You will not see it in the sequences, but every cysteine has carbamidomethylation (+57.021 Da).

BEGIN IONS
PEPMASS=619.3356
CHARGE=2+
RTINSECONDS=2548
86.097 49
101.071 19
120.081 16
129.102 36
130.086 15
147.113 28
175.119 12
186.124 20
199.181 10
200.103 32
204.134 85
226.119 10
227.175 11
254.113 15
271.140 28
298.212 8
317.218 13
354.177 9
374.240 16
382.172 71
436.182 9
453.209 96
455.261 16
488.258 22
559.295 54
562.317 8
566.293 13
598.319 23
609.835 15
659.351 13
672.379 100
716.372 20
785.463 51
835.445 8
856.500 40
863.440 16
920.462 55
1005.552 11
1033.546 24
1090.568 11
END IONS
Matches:
- (-17.03)-QAAQAILANQAR (confidence 99%)
Modified residues: cyclisation to pyroglutamate on the N-terminus | Theoretical neutral mass: 1236.6575 Da | Cleavages seen: 7 of 11 | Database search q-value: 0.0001 | Residues the ladder does not order: Q1-A3, N9-A11
Peaks accounted for: 175.119 (y1 +R) | 488.258 (y4 +NQA) | 559.295 (y5 +A) | 672.379 (y6 +L) | 785.463 (y7 +I) | 856.500 (y8 +A) | 254.113 (b3 +(-17.03)-QAA) | 382.172 (b4 +Q) | 453.209 (b5 +A) | 566.293 (b6 +I) | 436.182 (b5-NH3) | 226.119 (a3) | 354.177 (a4) | 199.181 (internal IL-CO) | 200.103 (internal AQ) | 227.175 (internal IL) | 271.140 (internal AAQ) | 298.212 (internal AIL) | 86.097 (imm(L/I)) | 101.071 (imm(Q))

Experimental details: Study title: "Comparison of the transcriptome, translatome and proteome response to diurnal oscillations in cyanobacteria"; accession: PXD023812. Species: Synechocystis sp. PCC 6803 substr. GT-I. Recorded for this sample: strain: PCC 6803 substrain GT-I; material: cells; medium: BG-11; setting: turbidostat photobioreactor, artificial day-night light regime, 7% CO2. Proteins were proteolysed with trypsin. Recorded with HCD fragmentation (instrument: Q Exactive HF).